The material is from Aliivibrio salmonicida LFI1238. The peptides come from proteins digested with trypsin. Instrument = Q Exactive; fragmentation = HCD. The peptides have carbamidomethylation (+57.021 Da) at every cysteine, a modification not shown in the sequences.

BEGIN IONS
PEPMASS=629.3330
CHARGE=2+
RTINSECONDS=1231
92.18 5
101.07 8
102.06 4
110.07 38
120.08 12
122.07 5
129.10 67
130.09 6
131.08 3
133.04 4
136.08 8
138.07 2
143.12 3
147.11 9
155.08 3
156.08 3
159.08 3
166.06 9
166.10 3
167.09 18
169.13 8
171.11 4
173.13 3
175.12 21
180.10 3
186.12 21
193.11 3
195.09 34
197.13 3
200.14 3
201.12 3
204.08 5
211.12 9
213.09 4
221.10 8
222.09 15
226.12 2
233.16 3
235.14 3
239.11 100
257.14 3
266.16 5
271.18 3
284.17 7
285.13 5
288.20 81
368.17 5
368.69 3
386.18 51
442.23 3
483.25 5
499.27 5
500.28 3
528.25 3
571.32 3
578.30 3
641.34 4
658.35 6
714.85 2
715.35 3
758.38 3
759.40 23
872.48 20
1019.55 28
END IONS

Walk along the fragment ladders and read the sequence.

The precursor sits at m/z 629.3330 with charge 2+, so the neutral mass is 1256.651 Da.

y series, C-terminal end first, starting from the mass of water plus a proton (19.018):
y1 175.12: +156.10 = R
y2 288.20: +113.08 = L/I
y4 500.28: +212.08 = tentatively D + P, order unknown
y5 571.32: +71.04 = A
y6 658.35: +87.03 = S
y7 759.40: +101.05 = T
y8 872.48: +113.08 = L/I
y9 1019.55: +147.07 = F
What is left from the last y ion to MH+: 238.11 = tentatively H + T, order unknown

b series, read from the N-terminus, starting from a proton (1.007):
b2 239.11: +238.10 = tentatively H + T, order unknown
b3 386.18: +147.07 = F
b4 499.27: +113.09 = L/I
b(n) 758.38: +259.11 = tentatively C(+57.02) + V, or M + Q, order unknown

Reading, N- to C-terminus: [238.10]FLTSA[212.08]LR (unresolved stretches are given as masses). L stands for leucine or isoleucine, which have the same mass.

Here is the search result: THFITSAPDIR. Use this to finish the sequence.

TH weighs 238.107, for the gap of 238.10.
PD weighs 212.080, for the gap of 212.08.
The whole peptide comes to 1256.651 Da, against 1256.651 measured.

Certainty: very high
Marked peaks:
* 110.07 = imm(H)
* 120.08 = imm(F)
* 131.08 = int(SA-CO)
* 159.08 = int(SA)
* 175.12 = y1
* 211.12 = a2
* 213.09 = int(PD)
* 221.10 = b2-H2O
* 239.11 = b2
* 257.14 = int(HF-CO)
* 271.18 = y2-NH3
* 285.13 = int(HF)
* 288.20 = y2
* 368.17 = b3-H2O
* 386.18 = b3
* 483.25 = y4-NH3
* 499.27 = b4
* 500.28 = y4
* 571.32 = y5
* 658.35 = y6
* 758.38 = b7
* 759.40 = y7
* 872.48 = y8
* 1019.55 = y9